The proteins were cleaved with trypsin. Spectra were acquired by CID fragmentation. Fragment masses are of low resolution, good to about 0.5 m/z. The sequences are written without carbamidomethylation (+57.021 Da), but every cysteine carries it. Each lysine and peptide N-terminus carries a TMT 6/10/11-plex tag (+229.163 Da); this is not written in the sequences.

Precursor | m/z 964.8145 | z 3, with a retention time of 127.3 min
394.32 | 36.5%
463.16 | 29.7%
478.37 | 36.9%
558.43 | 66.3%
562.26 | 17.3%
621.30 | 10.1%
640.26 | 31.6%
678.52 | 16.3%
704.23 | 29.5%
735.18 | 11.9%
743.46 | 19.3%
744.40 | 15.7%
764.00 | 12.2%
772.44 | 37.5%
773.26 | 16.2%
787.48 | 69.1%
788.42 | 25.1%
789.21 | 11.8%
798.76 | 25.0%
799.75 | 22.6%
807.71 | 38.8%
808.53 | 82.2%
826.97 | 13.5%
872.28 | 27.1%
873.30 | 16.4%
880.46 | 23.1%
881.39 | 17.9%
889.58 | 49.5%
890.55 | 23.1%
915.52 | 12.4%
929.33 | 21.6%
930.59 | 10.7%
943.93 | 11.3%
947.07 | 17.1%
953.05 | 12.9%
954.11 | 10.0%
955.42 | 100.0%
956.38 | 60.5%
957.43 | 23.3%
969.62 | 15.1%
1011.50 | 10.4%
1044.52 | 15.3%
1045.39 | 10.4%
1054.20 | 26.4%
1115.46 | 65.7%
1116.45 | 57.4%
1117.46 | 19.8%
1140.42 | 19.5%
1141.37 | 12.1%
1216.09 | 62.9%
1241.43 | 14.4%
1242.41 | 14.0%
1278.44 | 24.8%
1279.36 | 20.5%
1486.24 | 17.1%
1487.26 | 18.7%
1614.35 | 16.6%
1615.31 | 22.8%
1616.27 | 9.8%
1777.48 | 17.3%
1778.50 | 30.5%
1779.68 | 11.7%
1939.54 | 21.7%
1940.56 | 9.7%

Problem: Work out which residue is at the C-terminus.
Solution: K (lysine).

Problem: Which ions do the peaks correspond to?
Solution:
| m/z | ion |
|---|---|
| 463.16 | y(2)+ |
| 562.26 | y(3)+ |
| 787.48 | y(5)+ |
| 394.32 | y(5)++ |
| 955.42 | y(7)+ |
| 478.37 | y(7)++ |
| 1115.46 | y(8)+ |
| 558.43 | y(8)++ |
| 1278.44 | y(9)+ |
| 872.28 | b(6)+ |
| 929.33 | b(7)+ |
| 1140.42 | b(9)+ |
| 1241.43 | b(10)+ |
| 621.30 | b(10)++ |
| 678.52 | b(12)++ |
| 772.44 | b(14)++ |
| 807.71 | b(15)++ |
| 889.58 | b(16)++ |
| 969.62 | b(17)++ |
| 798.76 | b(15)-H2O++ |
| 880.46 | b(16)-H2O++ |
| 1044.52 | b(19)-H2O++ |
| 788.42 | y(5)+ isotope |
| 873.30 | b(6)+ isotope |
| 956.38 | y(7)+ isotope |
| 1116.45 | y(8)+ isotope |
| 1141.37 | b(9)+ isotope |
| 1242.41 | b(10)+ isotope |
| 1279.36 | y(9)+ isotope |

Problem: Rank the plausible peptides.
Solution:
1. LLDGDEGPNTGGMGAYCPAPQVSK [confident, 99%]

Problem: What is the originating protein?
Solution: Trifunctional purine biosynthetic protein adenosine-3 (Gart, Q64737, Mus musculus), residues 221 to 244.